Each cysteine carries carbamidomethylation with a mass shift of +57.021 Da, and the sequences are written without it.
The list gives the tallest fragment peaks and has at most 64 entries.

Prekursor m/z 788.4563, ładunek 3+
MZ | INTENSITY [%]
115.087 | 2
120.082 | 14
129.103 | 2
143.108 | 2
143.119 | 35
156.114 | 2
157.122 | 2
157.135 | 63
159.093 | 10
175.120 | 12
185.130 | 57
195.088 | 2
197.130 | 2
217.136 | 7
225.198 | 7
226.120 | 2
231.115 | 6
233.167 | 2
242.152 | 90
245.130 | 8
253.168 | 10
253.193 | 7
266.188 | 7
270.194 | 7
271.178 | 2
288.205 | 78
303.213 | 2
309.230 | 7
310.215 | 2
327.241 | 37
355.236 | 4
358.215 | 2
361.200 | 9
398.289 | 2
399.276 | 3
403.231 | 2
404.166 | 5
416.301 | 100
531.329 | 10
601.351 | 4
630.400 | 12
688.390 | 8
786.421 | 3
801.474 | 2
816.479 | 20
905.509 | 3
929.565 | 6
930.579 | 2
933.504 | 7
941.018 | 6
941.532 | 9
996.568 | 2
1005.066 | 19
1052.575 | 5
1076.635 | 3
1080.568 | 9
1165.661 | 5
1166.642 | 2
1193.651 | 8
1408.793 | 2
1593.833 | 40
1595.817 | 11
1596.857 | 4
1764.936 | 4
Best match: ALGIPFLSRGAGFFIWVDLRK [99%]
Mods: none; Chemical formula: C115H175N29O25; Matched intensity: 59%; Neutral mass: 2362.347 Da; Stretches of unproven order: A1-L2, P5-R9, G10-F13, R20-K21
Annotation: 303.213 -> y2, 416.301 -> y3, 531.329 -> y4, 630.400 -> y5, 816.479 -> y6, 929.565 -> y7, 1076.635 -> y8, 1408.793 -> y12, 1005.066 -> y17++, 185.130 -> b2, 242.152 -> b3, 355.236 -> b4, 129.103 -> y1-H2O, 398.289 -> y3-H2O, 399.276 -> y3-NH3, 157.135 -> a2, 327.241 -> a4, 217.136 -> int PF-CO, 245.130 -> int PF, 270.194 -> int LR, 358.215 -> int IPF, 601.351 -> int PFLSR, 120.082 -> Imm-F, 159.093 -> Imm-W

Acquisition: Organism: Homo sapiens. Digestion: trypsin. Fragmentation was carried out by HCD.